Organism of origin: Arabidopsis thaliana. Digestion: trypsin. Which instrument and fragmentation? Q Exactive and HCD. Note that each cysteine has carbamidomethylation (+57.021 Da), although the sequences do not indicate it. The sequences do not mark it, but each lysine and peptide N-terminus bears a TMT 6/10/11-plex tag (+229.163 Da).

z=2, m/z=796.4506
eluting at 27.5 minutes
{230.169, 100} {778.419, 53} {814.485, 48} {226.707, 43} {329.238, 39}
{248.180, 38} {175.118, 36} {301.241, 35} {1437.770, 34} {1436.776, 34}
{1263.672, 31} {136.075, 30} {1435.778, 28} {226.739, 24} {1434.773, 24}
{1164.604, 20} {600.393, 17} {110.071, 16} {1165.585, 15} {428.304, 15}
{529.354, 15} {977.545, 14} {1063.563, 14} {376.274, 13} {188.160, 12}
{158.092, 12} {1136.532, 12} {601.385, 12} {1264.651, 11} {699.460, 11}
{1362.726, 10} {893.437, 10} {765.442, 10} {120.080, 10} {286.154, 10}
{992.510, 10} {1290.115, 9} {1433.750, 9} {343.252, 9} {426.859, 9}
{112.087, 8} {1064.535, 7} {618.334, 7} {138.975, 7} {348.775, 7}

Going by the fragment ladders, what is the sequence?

Charge 2+ and m/z 796.4506 put the neutral mass of the precursor at 1590.887 Da.

y-ion series, C-terminus onward, starting at 19.018 (water plus a proton):
y1 175.118: +156.100 = R
y(n) 778.419: +603.301 = unidentified residues
y(n) 893.437: +115.018 = D
y(n) 992.510: +99.073 = V
y(n) 1063.563: +71.053 = A
y(n) 1164.604: +101.041 = T
y(n) 1263.672: +99.068 = V
MH+ minus the last y ion: 328.22 = V with the terminal +229.16

We read the b series from the N-terminus, starting from a proton (1.007):
b1 329.238: +328.231 = V with the terminal +229.16
b2 428.304: +99.066 = V
b3 529.354: +101.050 = T
b4 600.393: +71.039 = A
b5 699.460: +99.067 = V
b6 814.485: +115.025 = D
b7 977.545: +163.060 = Y

The complement of y 175.118 lies 440.24 from b 977.545: unidentified residues

Partial sequence: VVTAVDY(440.24 Da)R.

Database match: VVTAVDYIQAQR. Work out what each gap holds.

Gap 440.24 -> IQAQ (440.238)
Whole peptide: calculated 1590.893 Da, measured 1590.887.

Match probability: 99%
Marked peaks:
  112.09 imm(R-NH3)
  136.08 imm(Y)
  158.09 y1-NH3
  175.12 y1
  230.17 tag ion
  286.15 y2-NH3
  301.24 a1
  329.24 b1
  428.30 b2
  529.35 b3
  600.39 b4
  699.46 b5
  778.42 y6
  814.49 b6
  893.44 y7
  977.55 b7
  992.51 y8
  1063.56 y9
  1164.60 y10
  1263.67 y11